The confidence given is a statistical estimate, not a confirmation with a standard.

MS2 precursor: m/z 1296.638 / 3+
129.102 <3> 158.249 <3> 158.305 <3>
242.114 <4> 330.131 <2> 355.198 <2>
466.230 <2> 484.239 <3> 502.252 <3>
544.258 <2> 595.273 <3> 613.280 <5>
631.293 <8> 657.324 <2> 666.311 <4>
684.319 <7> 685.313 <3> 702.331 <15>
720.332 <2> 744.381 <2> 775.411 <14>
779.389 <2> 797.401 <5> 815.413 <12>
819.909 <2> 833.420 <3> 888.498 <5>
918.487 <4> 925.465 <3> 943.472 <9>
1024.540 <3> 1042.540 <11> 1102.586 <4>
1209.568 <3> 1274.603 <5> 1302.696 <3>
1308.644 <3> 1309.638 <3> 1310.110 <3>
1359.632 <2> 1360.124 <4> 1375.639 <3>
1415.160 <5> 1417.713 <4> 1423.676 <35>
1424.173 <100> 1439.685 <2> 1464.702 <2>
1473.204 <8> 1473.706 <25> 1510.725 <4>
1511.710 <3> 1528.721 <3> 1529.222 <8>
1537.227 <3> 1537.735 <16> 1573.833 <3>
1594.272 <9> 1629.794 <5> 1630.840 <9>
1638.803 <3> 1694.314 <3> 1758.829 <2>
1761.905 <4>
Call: ASTLEEALQVPMAEGSTEEYIKAMCSSIGENMALRK
P(correct): 0.90
Modifications: none
Elemental formula: C163H271N43O58S4
Share of listed intensity explained: 71%
Cleavages seen: 13 of 35
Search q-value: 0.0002
Protein match: Elongation factor Ts (tsf, B2UPX5)
Species: Akkermansia muciniphila
Neutral mass: 3886.892 Da
Order not fixed by the main ion series: A1-E5, P11-M12, A13-E14, G15-I21, C25-I28, G29-K36
What each peak is:
129.102 <3>[y1-H2O] 158.249 <3>[?] 158.305 <3>[?]
242.114 <4>[b3-H2O] 330.131 <2>[internal-EEA] 355.198 <2>[b4-H2O]
466.230 <2>[?] 484.239 <3>[b5-H2O] 502.252 <3>[b5]
544.258 <2>[?] 595.273 <3>[?] 613.280 <5>[b6-H2O]
631.293 <8>[b6] 657.324 <2>[?] 666.311 <4>[?]
684.319 <7>[b7-H2O] 685.313 <3>[?] 702.331 <15>[b7]
720.332 <2>[y13²⁺] 744.381 <2>[?] 775.411 <14>[?]
779.389 <2>[?] 797.401 <5>[b8-H2O] 815.413 <12>[b8]
819.909 <2>[y15²⁺] 833.420 <3>[?] 888.498 <5>[?]
918.487 <4>[y8] 925.465 <3>[b9-H2O] 943.472 <9>[b9]
1024.540 <3>[b10-H2O] 1042.540 <11>[b10] 1102.586 <4>[?]
1209.568 <3>[y22²⁺] 1274.603 <5>[?] 1302.696 <3>[?]
1308.644 <3>[y12] 1309.638 <3>[y24²⁺] 1310.110 <3>[?]
1359.632 <2>[?] 1360.124 <4>[?] 1375.639 <3>[?]
1415.160 <5>[y26-NH3²⁺] 1417.713 <4>[?] 1423.676 <35>[y26²⁺]
1424.173 <100>[y26²⁺+i] 1439.685 <2>[y13] 1464.702 <2>[y27-NH3²⁺]
1473.204 <8>[y27²⁺] 1473.706 <25>[y27²⁺+i] 1510.725 <4>[y14]
1511.710 <3>[?] 1528.721 <3>[y28-NH3²⁺] 1529.222 <8>[y28-NH3²⁺+i]
1537.227 <3>[y28²⁺] 1537.735 <16>[?] 1573.833 <3>[?]
1594.272 <9>[?] 1629.794 <5>[?] 1630.840 <9>[?]
1638.803 <3>[y15] 1694.314 <3>[?] 1758.829 <2>[?]
1761.905 <4>[?]

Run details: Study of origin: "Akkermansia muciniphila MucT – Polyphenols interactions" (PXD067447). The biological material was derived from Akkermansia muciniphila ATCC BAA-835. The sample: strain: MucT (ATCC BAA-835); material: cells; medium: basal medium; treatment: vehicle control; time: 12 h. The digest was prepared with trypsin. Precursors were fragmented using HCD; instrument: Orbitrap Exploris 480.